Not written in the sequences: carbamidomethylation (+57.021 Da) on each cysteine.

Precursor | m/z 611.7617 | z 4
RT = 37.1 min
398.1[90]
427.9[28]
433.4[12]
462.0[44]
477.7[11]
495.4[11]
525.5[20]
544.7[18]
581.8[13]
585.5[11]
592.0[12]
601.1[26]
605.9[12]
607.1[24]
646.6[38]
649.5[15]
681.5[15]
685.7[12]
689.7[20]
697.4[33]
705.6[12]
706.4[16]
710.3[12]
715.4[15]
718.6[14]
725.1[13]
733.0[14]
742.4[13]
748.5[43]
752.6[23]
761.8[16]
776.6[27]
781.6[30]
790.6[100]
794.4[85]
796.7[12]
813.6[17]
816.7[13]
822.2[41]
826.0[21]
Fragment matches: y8 2+ 433.4, y9 2+ 462.0, y4 495.4, b11 2+ 581.8, b12 2+ 646.6, y6 697.4, b15 2+ 761.8, b16 2+ 790.6, y7 794.4, b17 2+ 826.0
Suggested sequence: AEDHGDASHELESSGGAPSDYGQK
Reliability: secure
Formula: C99H146N30O43; Bond coverage: 7 of 23; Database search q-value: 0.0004; Protein match: Microtubule-associated protein 1A isoform X1 (MAP1A, A0ABM5EWX5); Organism: Pogona vitticeps; Measured neutral mass: 2443.018 Da

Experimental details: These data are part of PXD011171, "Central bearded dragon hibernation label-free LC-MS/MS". The origin of the sample is Pogona vitticeps. The proteins had been digested by trypsin. The instrument used was Orbitrap Fusion Lumos. The fragment scans are low resolution (about ±0.5 m/z).